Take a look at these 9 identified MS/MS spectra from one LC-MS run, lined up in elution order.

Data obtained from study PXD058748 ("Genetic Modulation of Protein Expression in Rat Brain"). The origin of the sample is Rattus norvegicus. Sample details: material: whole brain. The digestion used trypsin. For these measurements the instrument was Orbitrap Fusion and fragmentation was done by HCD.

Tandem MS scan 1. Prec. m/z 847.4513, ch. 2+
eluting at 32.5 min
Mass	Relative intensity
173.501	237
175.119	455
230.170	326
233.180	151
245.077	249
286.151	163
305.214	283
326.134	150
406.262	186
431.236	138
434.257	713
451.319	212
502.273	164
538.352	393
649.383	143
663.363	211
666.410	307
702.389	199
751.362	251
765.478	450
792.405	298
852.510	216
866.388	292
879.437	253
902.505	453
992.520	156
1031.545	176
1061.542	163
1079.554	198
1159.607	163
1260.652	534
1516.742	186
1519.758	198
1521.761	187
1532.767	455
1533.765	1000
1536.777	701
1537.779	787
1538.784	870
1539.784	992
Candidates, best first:
- (tmtpro)-ETQESLSLAQQR (confidence 99%)
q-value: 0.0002 | Protein: PTPRF interacting protein alpha 2 (Ppfia2, A0A8I6AM56) | Location: 51-62
Marked peaks:
y1: 175.119
y2-NH3: 286.151
cleaved tag: 305.214
a1: 406.262
y3: 431.236
b1: 434.257
y4: 502.273
b3: 663.363
y6: 702.389
b4: 792.405
b5: 879.437
y8: 902.505
b6: 992.520
y9: 1031.545
b7-H2O: 1061.542
b7: 1079.554
y10: 1159.607
y11: 1260.652

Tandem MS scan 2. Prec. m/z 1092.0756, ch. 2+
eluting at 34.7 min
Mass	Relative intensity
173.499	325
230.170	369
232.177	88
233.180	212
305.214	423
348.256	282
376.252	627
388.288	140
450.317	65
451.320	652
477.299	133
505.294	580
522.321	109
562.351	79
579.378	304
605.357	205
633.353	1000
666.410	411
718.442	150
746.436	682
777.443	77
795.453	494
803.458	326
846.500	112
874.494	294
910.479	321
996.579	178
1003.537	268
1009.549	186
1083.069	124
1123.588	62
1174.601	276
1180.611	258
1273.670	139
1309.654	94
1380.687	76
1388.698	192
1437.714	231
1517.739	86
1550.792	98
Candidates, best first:
- (tmtpro)-AEQLGAEGNVDESQK(tmtpro) (confidence 99%)
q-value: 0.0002 | Protein: LUC7-like (Luc7l1, G3V9R0) | Location: 140-154
Marked peaks:
cleaved tag: 305.214
a1: 348.256
b1: 376.252
y1: 451.320
a2: 477.299
b2: 505.294
y2-NH3: 562.351
y2: 579.378
a3: 605.357
b3: 633.353
y3: 666.410
a4: 718.442
b4: 746.436
y4-H2O: 777.443
y4: 795.453
b5: 803.458
a6: 846.500
b6: 874.494
y5: 910.479
b7: 1003.537
y6: 1009.549
prec-H2O²⁺: 1083.069
y7: 1123.588
b9: 1174.601
y8: 1180.611
b10: 1273.670
y9: 1309.654
y10: 1380.687
b11: 1388.698
y11: 1437.714
b12: 1517.739
y12: 1550.792

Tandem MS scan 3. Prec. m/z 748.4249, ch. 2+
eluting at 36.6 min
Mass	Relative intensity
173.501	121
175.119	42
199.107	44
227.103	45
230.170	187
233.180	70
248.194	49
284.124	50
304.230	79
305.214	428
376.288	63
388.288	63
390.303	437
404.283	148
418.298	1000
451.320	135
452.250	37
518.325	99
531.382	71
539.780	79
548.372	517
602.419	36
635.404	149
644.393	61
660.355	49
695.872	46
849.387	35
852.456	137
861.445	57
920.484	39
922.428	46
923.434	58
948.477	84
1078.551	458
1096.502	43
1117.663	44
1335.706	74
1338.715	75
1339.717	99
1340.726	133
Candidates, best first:
- (tmtpro)-LPEGC(cam)SPK(tmtpro) (confidence 99%)
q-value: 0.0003 | Protein: Mitochondrial ribosomal protein S18A (Mrps18a, Q6PDU2) | Location: 135-142
Marked peaks:
PE-CO internal: 199.107
PE internal: 227.103
PEG internal: 284.124
cleaved tag: 305.214
a1: 390.303
b1: 418.298
y1: 451.320
y7²⁺: 539.780
y2: 548.372
y3: 635.404
b3: 644.393
y5: 852.456
b5: 861.445
a6: 920.484
b6: 948.477
y7: 1078.551

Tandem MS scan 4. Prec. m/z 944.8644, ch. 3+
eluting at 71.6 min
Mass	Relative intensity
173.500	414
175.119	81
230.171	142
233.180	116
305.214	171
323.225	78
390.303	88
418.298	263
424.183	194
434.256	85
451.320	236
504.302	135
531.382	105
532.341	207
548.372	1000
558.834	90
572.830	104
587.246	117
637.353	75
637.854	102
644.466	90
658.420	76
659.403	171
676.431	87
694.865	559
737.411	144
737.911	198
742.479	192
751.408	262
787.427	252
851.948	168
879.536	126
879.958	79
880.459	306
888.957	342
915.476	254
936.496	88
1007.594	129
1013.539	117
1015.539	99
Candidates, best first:
- (tmtpro)-INPLHQHEDIAEGAITIQPK(tmtpro) (confidence 99%)
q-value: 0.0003
Marked peaks:
cleaved tag: 305.214
a1: 390.303
b1: 418.298
y1: 451.320
b6²⁺: 504.302
b2: 532.341
y2: 548.372
b7²⁺: 572.830
b8²⁺: 637.353
b8²⁺ iso1: 637.854
y3-H2O: 658.420
y3-NH3: 659.403
y3: 676.431
b9²⁺: 694.865
b4: 742.479
b10²⁺: 751.408
b5: 879.536
b13²⁺: 879.958
b14²⁺: 915.476
b6: 1007.594
b16-H2O²⁺: 1013.539

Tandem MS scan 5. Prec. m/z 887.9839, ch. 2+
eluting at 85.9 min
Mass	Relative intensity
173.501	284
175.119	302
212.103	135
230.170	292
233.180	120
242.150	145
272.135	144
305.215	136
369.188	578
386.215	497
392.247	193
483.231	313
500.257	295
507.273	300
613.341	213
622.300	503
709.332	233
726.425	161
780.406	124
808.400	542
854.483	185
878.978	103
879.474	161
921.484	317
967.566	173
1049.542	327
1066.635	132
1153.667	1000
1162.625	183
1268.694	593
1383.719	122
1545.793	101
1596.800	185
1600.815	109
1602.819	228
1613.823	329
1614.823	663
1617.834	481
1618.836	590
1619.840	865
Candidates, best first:
- (tmtpro)-SDDSVIQLLNPNR (confidence 99%)
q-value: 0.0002 | Protein: Cell adhesion molecule 1 (Cadm1, Q6AYP5) | Location: 72-84
Marked peaks:
y1: 175.119
NP internal: 212.103
IQ internal: 242.150
y2-NH3: 272.135
cleaved tag: 305.215
y3-NH3: 369.188
y3: 386.215
b1: 392.247
y4-NH3: 483.231
y4: 500.257
b2: 507.273
y5: 613.341
b3: 622.300
b4: 709.332
y6: 726.425
a5: 780.406
b5: 808.400
y7: 854.483
prec-H2O²⁺: 878.978
prec-NH3²⁺: 879.474
b6: 921.484
y8: 967.566
b7: 1049.542
y9: 1066.635
y10: 1153.667
b8: 1162.625
y11: 1268.694
y12: 1383.719

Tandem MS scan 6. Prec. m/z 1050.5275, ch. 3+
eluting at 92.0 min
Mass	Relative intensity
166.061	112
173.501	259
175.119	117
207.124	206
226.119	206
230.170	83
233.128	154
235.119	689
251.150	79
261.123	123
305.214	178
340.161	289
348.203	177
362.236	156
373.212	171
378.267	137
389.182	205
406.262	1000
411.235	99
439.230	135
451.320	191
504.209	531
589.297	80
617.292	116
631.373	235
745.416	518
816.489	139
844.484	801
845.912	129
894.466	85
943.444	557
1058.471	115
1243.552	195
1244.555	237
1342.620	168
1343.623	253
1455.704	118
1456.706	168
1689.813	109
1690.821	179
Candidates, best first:
- (tmtpro)-TPQNVPYQDLPHLVNADGQYLFC(cam)R (confidence 90%)
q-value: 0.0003 | Protein: Monoglyceride lipase (Mgll, Q8R431) | Location: 10-33
Marked peaks:
y1: 175.119
PH-CO internal: 207.124
PQ internal: 226.119
PY-CO internal: 233.128
PH internal: 235.119
HL internal: 251.150
PY internal: 261.123
cleaved tag: 305.214
PQN internal: 340.161
LPH internal: 348.203
a1: 378.267
PYQ internal: 389.182
b1: 406.262
PQNV internal: 439.230
PYQD internal: 504.209
PYQDL internal: 617.292
b3: 631.373
b4: 745.416
a5: 816.489
b5: 844.484
y7: 943.444
y8: 1058.471
y10: 1243.552
y10 iso1: 1244.555
y11: 1342.620
y11 iso1: 1343.623
y12: 1455.704
y12 iso1: 1456.706
y14: 1689.813
y14 iso1: 1690.821

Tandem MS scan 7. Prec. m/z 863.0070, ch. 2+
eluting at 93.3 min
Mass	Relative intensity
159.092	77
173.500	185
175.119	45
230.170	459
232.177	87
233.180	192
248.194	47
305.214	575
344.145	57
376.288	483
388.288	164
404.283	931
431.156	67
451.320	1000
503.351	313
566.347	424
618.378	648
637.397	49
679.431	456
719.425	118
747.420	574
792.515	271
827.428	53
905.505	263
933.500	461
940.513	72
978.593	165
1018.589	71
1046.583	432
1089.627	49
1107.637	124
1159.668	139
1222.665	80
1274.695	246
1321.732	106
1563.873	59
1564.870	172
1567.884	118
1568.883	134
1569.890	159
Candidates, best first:
- (tmtpro)-VVDEWLLDK(tmtpro) (confidence 99%)
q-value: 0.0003
Marked peaks:
immonium W: 159.092
cleaved tag: 305.214
VDE internal: 344.145
a1: 376.288
b1: 404.283
DEW internal: 431.156
y1: 451.320
b2: 503.351
y2: 566.347
b3: 618.378
y3: 679.431
a4: 719.425
b4: 747.420
y4: 792.515
a5: 905.505
b5: 933.500
y5: 978.593
a6: 1018.589
b6: 1046.583
y6-H2O: 1089.627
y6: 1107.637
b7: 1159.668
y7: 1222.665
b8: 1274.695
y8: 1321.732

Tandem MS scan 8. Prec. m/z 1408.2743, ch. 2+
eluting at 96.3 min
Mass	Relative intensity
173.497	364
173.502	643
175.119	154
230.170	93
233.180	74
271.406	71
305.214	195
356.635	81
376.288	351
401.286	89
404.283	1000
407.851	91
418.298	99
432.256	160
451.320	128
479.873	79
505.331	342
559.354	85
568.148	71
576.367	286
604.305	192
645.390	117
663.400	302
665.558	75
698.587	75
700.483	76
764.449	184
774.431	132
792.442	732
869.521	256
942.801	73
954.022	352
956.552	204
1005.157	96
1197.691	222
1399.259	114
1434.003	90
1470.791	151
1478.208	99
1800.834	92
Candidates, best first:
- (tmtpro)-VTASEPLETLGSEGALSPGGVASLLR (confidence 90%)
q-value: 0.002
Marked peaks:
y1: 175.119
cleaved tag: 305.214
a1: 376.288
y3: 401.286
b1: 404.283
b2: 505.331
y5: 559.354
b3: 576.367
b4-H2O: 645.390
b4: 663.400
a5: 764.449
b5-H2O: 774.431
b5: 792.442
y9: 869.521
y10: 956.552
y13: 1197.691
prec-H2O²⁺: 1399.259
y16: 1470.791

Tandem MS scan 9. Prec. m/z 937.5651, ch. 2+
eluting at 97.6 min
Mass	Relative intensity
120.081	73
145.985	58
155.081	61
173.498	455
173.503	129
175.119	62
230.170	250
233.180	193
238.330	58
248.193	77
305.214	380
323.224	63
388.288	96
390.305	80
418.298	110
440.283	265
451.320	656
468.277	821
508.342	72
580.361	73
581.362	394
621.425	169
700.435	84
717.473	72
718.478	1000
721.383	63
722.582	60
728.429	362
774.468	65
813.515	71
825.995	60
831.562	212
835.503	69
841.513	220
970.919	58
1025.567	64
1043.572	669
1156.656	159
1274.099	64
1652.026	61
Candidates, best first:
- (tmtpro)-YLFLSDLPGIK(tmtpro) (confidence 99%)
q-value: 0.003 | Protein: ATP synthase subunit s, mitochondrial (Dmac2l, Q5XIM4) | Location: 167-177
Marked peaks:
immonium F: 120.081
PG internal: 155.081
cleaved tag: 305.214
a1: 440.283
y1: 451.320
b1: 468.277
b2: 581.362
y3: 621.425
a3: 700.435
y4: 718.478
b3: 728.429
a4: 813.515
y5: 831.562
b4: 841.513
b6-H2O: 1025.567
b6: 1043.572
b7: 1156.656